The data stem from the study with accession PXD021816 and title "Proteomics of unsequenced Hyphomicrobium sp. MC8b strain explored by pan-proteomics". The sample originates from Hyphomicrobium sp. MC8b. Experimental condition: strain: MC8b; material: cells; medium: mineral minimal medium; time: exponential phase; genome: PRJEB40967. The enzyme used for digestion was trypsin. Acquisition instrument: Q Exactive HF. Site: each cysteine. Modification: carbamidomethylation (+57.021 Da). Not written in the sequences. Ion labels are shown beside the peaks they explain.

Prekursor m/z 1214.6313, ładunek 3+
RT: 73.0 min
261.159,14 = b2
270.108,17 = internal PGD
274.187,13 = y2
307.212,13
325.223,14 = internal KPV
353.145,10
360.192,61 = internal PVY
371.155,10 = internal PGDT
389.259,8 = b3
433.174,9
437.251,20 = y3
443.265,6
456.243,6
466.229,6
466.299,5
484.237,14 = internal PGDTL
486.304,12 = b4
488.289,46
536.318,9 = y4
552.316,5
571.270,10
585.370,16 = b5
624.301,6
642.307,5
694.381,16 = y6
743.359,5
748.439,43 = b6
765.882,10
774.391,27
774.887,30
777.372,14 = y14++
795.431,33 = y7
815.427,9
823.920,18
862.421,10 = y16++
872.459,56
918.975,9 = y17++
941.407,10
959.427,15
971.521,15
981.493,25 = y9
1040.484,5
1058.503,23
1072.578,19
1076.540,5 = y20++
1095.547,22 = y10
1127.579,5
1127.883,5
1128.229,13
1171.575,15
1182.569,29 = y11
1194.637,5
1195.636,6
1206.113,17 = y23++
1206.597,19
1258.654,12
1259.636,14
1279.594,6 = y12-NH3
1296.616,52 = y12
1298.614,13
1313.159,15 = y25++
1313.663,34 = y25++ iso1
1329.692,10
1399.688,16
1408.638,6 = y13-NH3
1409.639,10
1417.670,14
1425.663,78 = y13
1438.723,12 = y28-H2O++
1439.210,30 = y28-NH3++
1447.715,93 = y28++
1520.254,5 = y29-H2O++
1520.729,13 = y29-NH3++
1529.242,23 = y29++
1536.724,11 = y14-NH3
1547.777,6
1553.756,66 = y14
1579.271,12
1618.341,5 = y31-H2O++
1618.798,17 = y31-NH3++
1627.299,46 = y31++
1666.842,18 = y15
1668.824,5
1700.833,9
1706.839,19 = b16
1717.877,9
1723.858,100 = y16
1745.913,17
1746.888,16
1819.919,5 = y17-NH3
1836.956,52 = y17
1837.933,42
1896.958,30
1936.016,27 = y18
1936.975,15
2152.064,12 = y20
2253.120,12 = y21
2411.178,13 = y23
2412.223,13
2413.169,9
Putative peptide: FLKPVYPGDTLASTSEVIGLKENSNGETGTVYVR, secure, 99%
Formula: C162H257N41O54 | Calculated mass: 3640.8625 Da | Mass error: +2.6 ppm | Observed mass: 3640.872 Da